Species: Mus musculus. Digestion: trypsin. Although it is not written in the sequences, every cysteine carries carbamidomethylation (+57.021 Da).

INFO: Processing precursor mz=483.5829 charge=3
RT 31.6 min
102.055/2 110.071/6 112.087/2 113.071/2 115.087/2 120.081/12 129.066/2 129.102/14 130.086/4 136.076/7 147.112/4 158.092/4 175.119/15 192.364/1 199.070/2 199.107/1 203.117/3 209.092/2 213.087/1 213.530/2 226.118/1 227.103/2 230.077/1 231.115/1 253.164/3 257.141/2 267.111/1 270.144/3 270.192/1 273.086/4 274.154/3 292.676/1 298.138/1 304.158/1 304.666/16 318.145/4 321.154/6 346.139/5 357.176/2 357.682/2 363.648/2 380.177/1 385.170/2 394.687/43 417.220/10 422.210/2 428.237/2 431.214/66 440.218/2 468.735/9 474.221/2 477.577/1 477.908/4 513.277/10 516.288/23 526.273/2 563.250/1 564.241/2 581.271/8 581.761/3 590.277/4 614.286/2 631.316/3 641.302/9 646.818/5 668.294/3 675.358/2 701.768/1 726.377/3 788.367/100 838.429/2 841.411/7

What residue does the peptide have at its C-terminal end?
The residue is arginine (R).

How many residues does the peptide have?
Residue count: 11.

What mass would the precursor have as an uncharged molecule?
1447.727 Da, from (m/z − 1.00728) × 3.

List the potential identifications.
1. LRQDVNDYNRR (fairly confident)

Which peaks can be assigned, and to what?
{"y4++": 304.666, "y1+": 175.119, "b4+": 513.277, "y7++": 468.735, "y9-H2O++": 581.271, "imm(Y)": 136.076, "b7+": 841.411, "y9++": 590.277, "precursor-NH3+++": 477.908, "y1-NH3+": 158.092, "b2-NH3+": 253.164, "y9-NH3++": 581.761, "b4++": 257.141, "imm(R-NH3)": 112.087, "y3-NH3+": 428.237, "precursor-H2O+++": 477.577, "b2+": 270.192}

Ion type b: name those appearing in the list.
b2, b4 and b7.

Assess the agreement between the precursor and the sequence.
theoretical_mz=483.5833; error=-0.8 ppm.

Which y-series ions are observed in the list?
y1, y4, y7 and y9.

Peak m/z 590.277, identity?
What appears at m/z 590.277 is y9++, namely the last 9 residues (QDVNDYNRR), charge 2+.